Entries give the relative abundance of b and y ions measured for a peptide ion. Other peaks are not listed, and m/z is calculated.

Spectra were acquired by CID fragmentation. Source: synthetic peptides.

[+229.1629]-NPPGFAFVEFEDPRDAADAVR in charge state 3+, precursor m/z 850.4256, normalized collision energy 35
<mz>344.213</mz><i>6</i> <b1+>
<mz>345.224</mz><i>18</i> <y3+>
<mz>441.266</mz><i>1</i> <b2+>
<mz>460.251</mz><i>1</i> <y4+>
<mz>485.757</mz><i>100</i> <y9++>
<mz>602.326</mz><i>9</i> <y6+>
<mz>607.792</mz><i>1</i> <y11++>
<mz>681.326</mz><i>4</i> <y12++>
<mz>717.353</mz><i>5</i> <y7+>
<mz>742.409</mz><i>2</i> <b5+>
<mz>795.381</mz><i>1</i> <y14++>
<mz>813.446</mz><i>5</i> <b6+>
<mz>916.962</mz><i>1</i> <b14++>
<mz>960.514</mz><i>3</i> <b7+>
<mz>970.506</mz><i>9</i> <y9+>
<mz>974.476</mz><i>9</i> <b15++>
<mz>1006.479</mz><i>2</i> <y18++>
<mz>1055.005</mz><i>2</i> <y19++>
<mz>1059.583</mz><i>2</i> <b8+>
<mz>1103.532</mz><i>37</i> <y20++>
<mz>1138.545</mz><i>3</i> <b19++>
<mz>1188.079</mz><i>2</i> <b20++>
<mz>1188.625</mz><i>8</i> <b9+>
<mz>1464.736</mz><i>2</i> <b11+>
<mz>1579.763</mz><i>34</i> <b12+>

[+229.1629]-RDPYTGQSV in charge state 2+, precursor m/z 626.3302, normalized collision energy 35
<mz>205.118</mz><i>3</i> <y2+>
<mz>333.177</mz><i>1</i> <y3+>
<mz>381.211</mz><i>4</i> <b4++>
<mz>386.271</mz><i>9</i> <b1+>
<mz>390.198</mz><i>2</i> <y4+>
<mz>431.735</mz><i>4</i> <b5++>
<mz>460.245</mz><i>10</i> <b6++>
<mz>491.246</mz><i>9</i> <y5+>
<mz>501.298</mz><i>100</i> <b2+>
<mz>524.275</mz><i>46</i> <b7++>
<mz>567.791</mz><i>56</i> <b8++>
<mz>598.351</mz><i>2</i> <b3+>
<mz>654.309</mz><i>2</i> <y6+>
<mz>751.362</mz><i>75</i> <y7+>
<mz>761.414</mz><i>7</i> <b4+>
<mz>862.462</mz><i>2</i> <b5+>
<mz>866.389</mz><i>1</i> <y8+>
<mz>919.484</mz><i>3</i> <b6+>
<mz>1047.542</mz><i>5</i> <b7+>

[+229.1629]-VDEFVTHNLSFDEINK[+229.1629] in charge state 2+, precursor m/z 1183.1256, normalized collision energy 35
<mz>329.239</mz><i>1</i> <b1+>
<mz>376.276</mz><i>14</i> <y1+>
<mz>444.266</mz><i>76</i> <b2+>
<mz>490.319</mz><i>35</i> <y2+>
<mz>573.308</mz><i>61</i> <b3+>
<mz>586.301</mz><i>4</i> <b8++>
<mz>603.403</mz><i>27</i> <y3+>
<mz>642.843</mz><i>2</i> <b9++>
<mz>720.377</mz><i>74</i> <b4+>
<mz>723.383</mz><i>2</i> <y10++>
<mz>732.445</mz><i>100</i> <y4+>
<mz>759.893</mz><i>2</i> <b11++>
<mz>773.907</mz><i>6</i> <y11++>
<mz>817.407</mz><i>3</i> <b12++>
<mz>819.445</mz><i>89</i> <b5+>
<mz>823.441</mz><i>1</i> <y12++>
<mz>847.472</mz><i>28</i> <y5+>
<mz>881.928</mz><i>2</i> <b13++>
<mz>896.975</mz><i>3</i> <y13++>
<mz>920.493</mz><i>56</i> <b6+>
<mz>938.470</mz><i>4</i> <b14++>
<mz>961.497</mz><i>10</i> <y14++>
<mz>994.541</mz><i>40</i> <y6+>
<mz>995.491</mz><i>19</i> <b15++>
<mz>1019.010</mz><i>18</i> <y15++>
<mz>1057.552</mz><i>37</i> <b7+>
<mz>1081.573</mz><i>87</i> <y7+>
<mz>1171.594</mz><i>22</i> <b8+>
<mz>1194.657</mz><i>26</i> <y8+>
<mz>1284.679</mz><i>40</i> <b9+>
<mz>1308.700</mz><i>82</i> <y9+>
<mz>1371.711</mz><i>11</i> <b10+>
<mz>1445.759</mz><i>59</i> <y10+>
<mz>1518.779</mz><i>5</i> <b11+>
<mz>1546.806</mz><i>82</i> <y11+>
<mz>1633.806</mz><i>80</i> <b12+>
<mz>1645.875</mz><i>21</i> <y12+>
<mz>1762.849</mz><i>12</i> <b13+>
<mz>1792.943</mz><i>19</i> <y13+>
<mz>1875.933</mz><i>16</i> <b14+>
<mz>1921.986</mz><i>26</i> <y14+>
<mz>1989.976</mz><i>9</i> <b15+>

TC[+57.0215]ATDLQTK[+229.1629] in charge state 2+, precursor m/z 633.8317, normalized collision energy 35
<mz>262.086</mz><i>18</i> <b2+>
<mz>333.123</mz><i>13</i> <b3+>
<mz>376.276</mz><i>68</i> <y1+>
<mz>417.250</mz><i>3</i> <y5++>
<mz>434.170</mz><i>13</i> <b4+>
<mz>477.323</mz><i>95</i> <y2+>
<mz>503.293</mz><i>8</i> <y7++>
<mz>549.197</mz><i>26</i> <b5+>
<mz>583.308</mz><i>4</i> <y8++>
<mz>605.382</mz><i>100</i> <y3+>
<mz>662.281</mz><i>30</i> <b6+>
<mz>718.466</mz><i>37</i> <y4+>
<mz>790.340</mz><i>38</i> <b7+>
<mz>833.493</mz><i>31</i> <y5+>
<mz>891.388</mz><i>29</i> <b8+>
<mz>934.541</mz><i>38</i> <y6+>
<mz>1005.578</mz><i>47</i> <y7+>

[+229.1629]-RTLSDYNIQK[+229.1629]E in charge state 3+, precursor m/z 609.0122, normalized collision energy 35
<mz>244.163</mz><i>1</i> <b2++>
<mz>344.221</mz><i>2</i> <b4++>
<mz>386.271</mz><i>1</i> <b1+>
<mz>401.735</mz><i>100</i> <b5++>
<mz>483.266</mz><i>6</i> <b6++>
<mz>487.319</mz><i>2</i> <b2+>
<mz>505.318</mz><i>24</i> <y2+>
<mz>540.288</mz><i>49</i> <b7++>
<mz>569.801</mz><i>1</i> <y7++>
<mz>596.830</mz><i>19</i> <b8++>
<mz>600.403</mz><i>10</i> <b3+>
<mz>633.377</mz><i>22</i> <y3+>
<mz>660.859</mz><i>20</i> <b9++>
<mz>746.461</mz><i>9</i> <y4+>
<mz>802.462</mz><i>4</i> <b5+>
<mz>860.504</mz><i>3</i> <y5+>
<mz>965.525</mz><i>2</i> <b6+>
<mz>1023.567</mz><i>20</i> <y6+>
<mz>1079.568</mz><i>5</i> <b7+>
<mz>1192.652</mz><i>2</i> <b8+>

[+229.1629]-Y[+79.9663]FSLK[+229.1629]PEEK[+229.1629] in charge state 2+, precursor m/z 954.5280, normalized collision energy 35
<mz>376.276</mz><i>11</i> <y1+>
<mz>473.200</mz><i>5</i> <b1+>
<mz>505.318</mz><i>13</i> <y2+>
<mz>589.325</mz><i>2</i> <b5++>
<mz>620.268</mz><i>4</i> <b2+>
<mz>634.361</mz><i>1</i> <y3+>
<mz>644.897</mz><i>3</i> <y7++>
<mz>702.372</mz><i>2</i> <b7++>
<mz>707.300</mz><i>2</i> <b3+>
<mz>718.432</mz><i>4</i> <y8++>
<mz>731.414</mz><i>100</i> <y4+>
<mz>766.894</mz><i>4</i> <b8++>
<mz>820.384</mz><i>7</i> <b4+>
<mz>1088.672</mz><i>19</i> <y5+>
<mz>1177.642</mz><i>75</i> <b5+>
<mz>1201.756</mz><i>6</i> <y6+>
<mz>1288.788</mz><i>7</i> <y7+>
<mz>1403.738</mz><i>11</i> <b7+>
<mz>1435.856</mz><i>7</i> <y8+>
<mz>1532.780</mz><i>9</i> <b8+>

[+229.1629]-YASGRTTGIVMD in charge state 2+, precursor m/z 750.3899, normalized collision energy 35
<mz>265.085</mz><i>2</i> <y2+>
<mz>364.154</mz><i>1</i> <y3+>
<mz>393.234</mz><i>13</i> <b1+>
<mz>433.240</mz><i>3</i> <b6++>
<mz>446.731</mz><i>1</i> <y8++>
<mz>464.271</mz><i>8</i> <b2+>
<mz>475.242</mz><i>1</i> <y9++>
<mz>477.238</mz><i>2</i> <y4+>
<mz>483.764</mz><i>4</i> <b7++>
<mz>512.275</mz><i>11</i> <b8++>
<mz>551.303</mz><i>6</i> <b3+>
<mz>554.277</mz><i>1</i> <y11++>
<mz>568.817</mz><i>54</i> <b9++>
<mz>608.324</mz><i>3</i> <b4+>
<mz>618.351</mz><i>100</i> <b10++>
<mz>635.307</mz><i>2</i> <y6+>
<mz>683.871</mz><i>100</i> <b11++>
<mz>736.355</mz><i>8</i> <y7+>
<mz>764.425</mz><i>3</i> <b5+>
<mz>865.473</mz><i>2</i> <b6+>
<mz>892.456</mz><i>2</i> <y8+>
<mz>949.477</mz><i>6</i> <y9+>
<mz>966.521</mz><i>1</i> <b7+>
<mz>1023.542</mz><i>3</i> <b8+>
<mz>1036.509</mz><i>11</i> <y10+>
<mz>1107.546</mz><i>22</i> <y11+>
<mz>1136.626</mz><i>11</i> <b9+>
<mz>1235.695</mz><i>10</i> <b10+>

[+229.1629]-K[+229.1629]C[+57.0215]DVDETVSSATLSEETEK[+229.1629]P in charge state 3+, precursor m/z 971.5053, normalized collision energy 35
<mz>431.746</mz><i>1</i> <b3++>
<mz>473.328</mz><i>1</i> <y2+>
<mz>538.794</mz><i>2</i> <b5++>
<mz>602.371</mz><i>1</i> <y3+>
<mz>603.315</mz><i>1</i> <b6++>
<mz>653.839</mz><i>2</i> <b7++>
<mz>703.419</mz><i>3</i> <y4+>
<mz>746.890</mz><i>1</i> <b9++>
<mz>790.406</mz><i>2</i> <b10++>
<mz>825.924</mz><i>3</i> <b11++>
<mz>832.461</mz><i>2</i> <y5+>
<mz>854.446</mz><i>1</i> <y14++>
<mz>862.486</mz><i>2</i> <b3+>
<mz>876.448</mz><i>6</i> <b12++>
<mz>918.967</mz><i>5</i> <y15++>
<mz>932.990</mz><i>100</i> <b13++>
<mz>961.554</mz><i>1</i> <b4+>
<mz>976.481</mz><i>1</i> <y16++>
<mz>1041.027</mz><i>2</i> <b15++>
<mz>1048.536</mz><i>4</i> <y7+>
<mz>1105.549</mz><i>6</i> <b16++>
<mz>1156.072</mz><i>3</i> <b17++>
<mz>1161.620</mz><i>2</i> <y8+>
<mz>1220.594</mz><i>5</i> <b18++>
<mz>1262.668</mz><i>1</i> <y9+>